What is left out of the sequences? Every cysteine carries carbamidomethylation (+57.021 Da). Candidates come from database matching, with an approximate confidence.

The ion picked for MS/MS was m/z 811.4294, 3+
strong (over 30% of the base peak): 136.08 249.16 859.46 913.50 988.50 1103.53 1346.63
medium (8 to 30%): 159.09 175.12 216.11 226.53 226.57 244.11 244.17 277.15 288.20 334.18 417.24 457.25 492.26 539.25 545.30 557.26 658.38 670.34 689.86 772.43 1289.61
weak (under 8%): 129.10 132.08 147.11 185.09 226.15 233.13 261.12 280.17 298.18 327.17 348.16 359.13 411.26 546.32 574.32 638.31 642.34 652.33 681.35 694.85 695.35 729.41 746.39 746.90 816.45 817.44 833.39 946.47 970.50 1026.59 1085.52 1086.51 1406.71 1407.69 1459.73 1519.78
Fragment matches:
ion	m/z
y1-H2O	129.10
immonium Y	136.08
y1	147.11
y2-H2O	226.15
a2	233.13
y2	244.17
b2	261.12
internal-PSL-H2O	280.17
internal-PSL	298.18
internal-PSAA	327.17
b3	348.16
internal-PSLL	411.26
y9^2	457.25
internal-PSAATE	557.26
b5	574.32
b12-H2O^2	638.31
y6	658.38
b13-H2O^2	694.85
b13-NH3^2	695.35
y7	729.41
y8	816.45
y9	913.50
y10	1026.59
b13	1406.71
b14	1519.78
Putative IDs: {"YPSLLGM[Oxidation]NKDGTLIPSAATEIPK": "90%"}
Elemental formula: C108H178N26O35S
Mass error: -0.2 ppm
Bond coverage: 10 of 22
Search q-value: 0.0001
Neutral mass: 2431.266 Da
Order not shown by the fragments: Y1-P2, G6-L13, A18-I21
Another precursor seems to contribute: YLGWDESNIQELR, charge 2, m/z 811.89; its peaks: y1 175.12, b2 277.15, y2 288.20, b3 334.18, y3 417.24, y4 545.30, y6 772.43, y7 859.46, y8 988.50, y9 1103.53, y10 1289.61, y11 1346.63

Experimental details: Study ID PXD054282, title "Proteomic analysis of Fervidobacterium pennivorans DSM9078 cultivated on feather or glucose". Material from Fervidobacterium pennivorans DSM 9078 was analysed. Sample details: strain: DSM 9078; genome: CP003260. Enzyme used for proteolysis: trypsin. Instrument of acquisition: Orbitrap Exploris 480.